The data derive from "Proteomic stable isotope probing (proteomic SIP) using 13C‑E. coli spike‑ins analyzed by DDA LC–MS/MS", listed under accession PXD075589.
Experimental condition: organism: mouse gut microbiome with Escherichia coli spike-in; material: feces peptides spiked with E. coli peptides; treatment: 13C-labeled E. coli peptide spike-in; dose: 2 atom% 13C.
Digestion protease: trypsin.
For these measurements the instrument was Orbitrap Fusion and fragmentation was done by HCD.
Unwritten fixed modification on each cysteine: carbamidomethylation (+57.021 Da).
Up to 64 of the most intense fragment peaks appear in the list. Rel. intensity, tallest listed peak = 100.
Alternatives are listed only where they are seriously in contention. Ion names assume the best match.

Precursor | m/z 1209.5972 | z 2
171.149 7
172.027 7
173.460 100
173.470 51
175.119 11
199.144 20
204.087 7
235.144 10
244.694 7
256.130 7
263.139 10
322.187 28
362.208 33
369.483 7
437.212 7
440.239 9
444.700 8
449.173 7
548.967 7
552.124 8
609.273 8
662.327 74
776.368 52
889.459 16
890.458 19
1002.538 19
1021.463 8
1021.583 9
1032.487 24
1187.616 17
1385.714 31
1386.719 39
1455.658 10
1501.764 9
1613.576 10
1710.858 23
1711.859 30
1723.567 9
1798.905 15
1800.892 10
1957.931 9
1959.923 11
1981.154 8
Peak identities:
662.33 → y_5
776.37 → y_6
1386.72 → y_12 13C
362.21 → b_3
1385.71 → y_12
1711.86 → y_15 13C
322.19 → y_2
1710.86 → y_15
199.14 → b_2
1002.54 → y_8
1187.62 → y_10
889.46 → y_7
175.12 → y_1
263.14 → int VY
235.14 → int VY-CO
1957.93 → y_17
437.21 → y_3
256.13 → int PTG
171.15 → a_2
ID: VVYVCSPNNPTGQLINPQDFR (confidence 0.99)
Modified residues: only the fixed ones
Matched intensity: 55%
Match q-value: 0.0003
Measured neutral mass: 2417.180 Da
Residues whose order the peaks leave open: C5-S6, P7-N9, P10-T11, G12-Q13, P17-Q18